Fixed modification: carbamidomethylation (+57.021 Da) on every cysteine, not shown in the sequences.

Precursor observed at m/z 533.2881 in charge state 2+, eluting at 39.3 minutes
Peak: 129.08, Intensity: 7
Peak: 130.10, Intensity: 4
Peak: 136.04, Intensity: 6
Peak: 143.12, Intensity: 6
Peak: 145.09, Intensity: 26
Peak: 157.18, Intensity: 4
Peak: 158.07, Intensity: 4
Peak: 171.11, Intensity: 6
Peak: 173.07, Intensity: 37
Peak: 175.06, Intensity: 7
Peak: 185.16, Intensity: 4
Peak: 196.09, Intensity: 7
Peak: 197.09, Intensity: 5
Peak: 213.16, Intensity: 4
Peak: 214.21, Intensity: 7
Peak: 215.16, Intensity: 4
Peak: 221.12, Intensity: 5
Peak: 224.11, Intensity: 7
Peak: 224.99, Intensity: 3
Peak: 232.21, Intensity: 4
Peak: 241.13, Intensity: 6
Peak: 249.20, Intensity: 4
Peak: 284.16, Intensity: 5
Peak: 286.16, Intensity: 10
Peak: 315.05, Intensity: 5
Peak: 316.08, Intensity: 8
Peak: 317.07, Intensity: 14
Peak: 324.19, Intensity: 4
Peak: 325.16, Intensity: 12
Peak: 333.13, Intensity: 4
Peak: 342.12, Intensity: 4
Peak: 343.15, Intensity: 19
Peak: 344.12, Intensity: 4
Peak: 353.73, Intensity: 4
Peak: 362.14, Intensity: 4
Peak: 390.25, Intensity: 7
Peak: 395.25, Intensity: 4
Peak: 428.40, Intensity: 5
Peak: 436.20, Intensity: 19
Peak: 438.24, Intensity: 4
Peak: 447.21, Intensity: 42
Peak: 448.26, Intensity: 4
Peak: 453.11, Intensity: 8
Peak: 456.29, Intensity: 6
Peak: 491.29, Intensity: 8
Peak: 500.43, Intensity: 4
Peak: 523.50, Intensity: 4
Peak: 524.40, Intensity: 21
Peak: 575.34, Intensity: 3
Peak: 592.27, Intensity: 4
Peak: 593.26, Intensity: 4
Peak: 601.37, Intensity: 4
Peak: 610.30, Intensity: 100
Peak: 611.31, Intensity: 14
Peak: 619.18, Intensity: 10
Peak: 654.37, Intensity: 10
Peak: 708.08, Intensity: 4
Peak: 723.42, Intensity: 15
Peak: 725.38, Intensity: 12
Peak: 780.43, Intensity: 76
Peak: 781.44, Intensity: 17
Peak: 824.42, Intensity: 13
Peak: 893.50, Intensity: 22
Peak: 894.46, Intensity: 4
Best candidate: TAIGIYGSAGR
Certainty: near certain
Chemical formula: C46H76N14O15; Monoisotopic mass: 1064.5615 Da; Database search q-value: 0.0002; Residues whose order the peaks leave open: T1-A2, S8-A9
Fragment assignments: 175.06 (y1) | 232.21 (y2) | 390.25 (y4) | 447.21 (y5) | 224.11 (y5^2) | 610.30 (y6) | 723.42 (y7) | 362.14 (y7^2) | 780.43 (y8) | 893.50 (y9) | 173.07 (b2) | 286.16 (b3) | 343.15 (b4) | 456.29 (b5) | 619.18 (b6) | 157.18 (y1-H2O) | 214.21 (y2-H2O) | 592.27 (y6-H2O) | 593.26 (y6-NH3) | 325.16 (b4-H2O) | 438.24 (b5-H2O) | 601.37 (b6-H2O) | 145.09 (a2) | 524.40 (precursor-H2O^2) | 136.04 (Y immonium) | 448.26 (y5 13C) | 611.31 (y6 13C) | 781.44 (y8 13C) | 894.46 (y9 13C)

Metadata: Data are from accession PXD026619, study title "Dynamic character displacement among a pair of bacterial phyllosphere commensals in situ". The study's record names Rhizobium sp. Leaf68 and Sphingomonas sp. Leaf257. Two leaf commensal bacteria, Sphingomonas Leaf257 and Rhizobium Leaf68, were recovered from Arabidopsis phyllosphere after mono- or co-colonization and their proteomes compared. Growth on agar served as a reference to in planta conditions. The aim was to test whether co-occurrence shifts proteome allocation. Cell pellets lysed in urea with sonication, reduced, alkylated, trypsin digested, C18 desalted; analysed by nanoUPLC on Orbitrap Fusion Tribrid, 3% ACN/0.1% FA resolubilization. Proteolysis was carried out with trypsin. MS/MS on Orbitrap Fusion, fragmentation by HCD. Fragments were measured at unit resolution, so match them within 0.5 m/z.